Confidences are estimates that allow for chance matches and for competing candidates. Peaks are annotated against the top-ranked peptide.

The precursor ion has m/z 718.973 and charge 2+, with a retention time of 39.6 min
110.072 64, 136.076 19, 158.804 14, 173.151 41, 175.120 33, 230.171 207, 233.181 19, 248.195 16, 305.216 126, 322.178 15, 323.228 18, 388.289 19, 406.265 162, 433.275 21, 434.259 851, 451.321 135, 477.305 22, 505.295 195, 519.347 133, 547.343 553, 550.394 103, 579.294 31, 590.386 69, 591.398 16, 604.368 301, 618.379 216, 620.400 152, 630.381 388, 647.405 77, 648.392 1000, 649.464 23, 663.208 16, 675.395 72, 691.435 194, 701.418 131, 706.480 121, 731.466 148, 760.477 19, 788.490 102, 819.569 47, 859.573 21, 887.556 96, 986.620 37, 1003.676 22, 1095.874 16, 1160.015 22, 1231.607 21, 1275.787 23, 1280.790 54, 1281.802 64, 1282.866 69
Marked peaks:
ion	m/z
y1	451.321
y2	550.394
y3	649.464
y4	706.480
y5	819.569
y7	1003.676
b1	434.259
b2	505.295
b3	618.379
b4	731.466
b5	788.490
b6	887.556
b7	986.620
a1	406.265
a2	477.305
a3	590.386
whole tag	305.216
Likeliest peptide: (+304.21)-EAIIGVVK(+304.21) (0.99)
Mods: a TMTpro tag on the N-terminus and a TMTpro tag on K8; Molecular formula: C54[13C]14H119N11[15N]4O17; Monoisotopic mass: 1435.9259 Da; Matched intensity: 39%; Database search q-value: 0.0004; Source protein: Myocardin-related transcription factor B (Mrtfb, P59759); Position in protein: 157-164; Observed mass: 1435.931 Da; Residues whose order the peaks leave open: none

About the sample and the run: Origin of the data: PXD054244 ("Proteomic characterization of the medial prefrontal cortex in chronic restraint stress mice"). The sample comes from Mus musculus. The sample: material: medial prefrontal cortex. The peptides result from digestion with trypsin. Spectra were acquired on Orbitrap Fusion Lumos.